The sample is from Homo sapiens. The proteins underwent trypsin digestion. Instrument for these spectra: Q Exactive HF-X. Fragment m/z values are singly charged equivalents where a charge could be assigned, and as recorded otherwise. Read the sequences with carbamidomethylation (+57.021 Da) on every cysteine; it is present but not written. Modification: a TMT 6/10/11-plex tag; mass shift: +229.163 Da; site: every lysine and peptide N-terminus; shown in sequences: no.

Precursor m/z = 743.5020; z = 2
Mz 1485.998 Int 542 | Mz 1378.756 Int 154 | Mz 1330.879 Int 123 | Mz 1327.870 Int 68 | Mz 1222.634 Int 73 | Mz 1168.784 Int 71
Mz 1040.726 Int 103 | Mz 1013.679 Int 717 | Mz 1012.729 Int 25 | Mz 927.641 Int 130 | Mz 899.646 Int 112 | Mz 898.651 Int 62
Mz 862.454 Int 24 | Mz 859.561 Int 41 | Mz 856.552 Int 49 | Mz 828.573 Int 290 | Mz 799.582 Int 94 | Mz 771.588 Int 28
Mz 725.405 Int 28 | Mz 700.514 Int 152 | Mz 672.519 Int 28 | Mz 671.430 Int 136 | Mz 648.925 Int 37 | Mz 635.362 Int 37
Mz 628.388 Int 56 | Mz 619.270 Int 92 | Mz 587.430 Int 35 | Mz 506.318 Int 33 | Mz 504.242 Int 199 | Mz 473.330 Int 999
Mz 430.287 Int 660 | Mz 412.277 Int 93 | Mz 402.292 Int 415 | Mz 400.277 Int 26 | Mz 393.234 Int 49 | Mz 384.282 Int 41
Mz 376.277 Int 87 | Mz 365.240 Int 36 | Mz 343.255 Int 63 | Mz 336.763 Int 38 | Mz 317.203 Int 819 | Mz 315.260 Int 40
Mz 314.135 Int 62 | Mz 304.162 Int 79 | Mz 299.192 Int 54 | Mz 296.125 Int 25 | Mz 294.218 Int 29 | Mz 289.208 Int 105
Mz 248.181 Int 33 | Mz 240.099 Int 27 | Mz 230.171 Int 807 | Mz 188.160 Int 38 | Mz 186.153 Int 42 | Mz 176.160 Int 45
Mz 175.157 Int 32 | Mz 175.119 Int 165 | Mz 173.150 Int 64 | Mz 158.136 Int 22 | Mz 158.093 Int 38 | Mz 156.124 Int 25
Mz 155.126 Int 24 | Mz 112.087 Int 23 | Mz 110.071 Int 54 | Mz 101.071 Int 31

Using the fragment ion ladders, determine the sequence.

The 2+ precursor ion, m/z 743.5020, has neutral mass 1484.989 Da.

The b series is read from the N-terminus and starts from a proton (1.007):
b1 343.255: +342.248 = L/I with the terminal +229.16
b2 700.514: +357.259 = K(+229.16)
b3 799.582: +99.068 = V
b4 898.651: +99.069 = V
b5 1013.679: +115.028 = D
How far from the last b ion to MH+ minus water? 454.31 = a gap that could be K(+229.16) + P

What the steps support is LKVVD{454.31}; they leave the rest open. L is written for L/I.

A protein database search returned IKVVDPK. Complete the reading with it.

PK(+229.16) accounts for the 454.31 gap (calc. 454.311).
Total: 1484.990 Da calculated, 1484.989 Da from the precursor.

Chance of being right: 0.98
Annotated peaks:
473.330	y2
230.171	intact tag
1013.679	b5
1485.998	parent
700.514	b2
671.430	int. KVVD
799.582	b3
376.277	y1
343.255	b1
898.651	b4
315.260	a1
672.519	a2
771.588	a3